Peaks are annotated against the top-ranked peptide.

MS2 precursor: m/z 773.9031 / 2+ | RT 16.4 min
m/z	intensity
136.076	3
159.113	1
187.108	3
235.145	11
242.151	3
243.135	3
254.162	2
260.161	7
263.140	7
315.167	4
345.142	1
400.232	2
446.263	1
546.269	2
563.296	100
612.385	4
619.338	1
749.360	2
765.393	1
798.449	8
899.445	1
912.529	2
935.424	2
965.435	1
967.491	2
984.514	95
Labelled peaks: y4 (563.296) | y6 (749.360) | y8 (935.424) | b5 (612.385) | b7 (798.449) | b9 (984.514) | b11++ (619.338) | y4-NH3 (546.269) | b9-NH3 (967.491) | p-NH3++ (765.393) | internal PR (254.162) | immonium Y (136.076)
Putative peptide: LKRVDADADPRQY
Probability: 90%
Mods: none
Formula: C66H107N21O22
Precursor error: +1.1 ppm
Explained intensity: 83%
Bonds covered: 4 of 12
Neutral mass: 1545.792 Da

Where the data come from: The sample is from Homo sapiens. Sample details: method: Orbitrap Fusion Lumos, chymotrypsin digest, EThcD. Digestion enzyme: chymotrypsin. The method of fragmentation was HCD.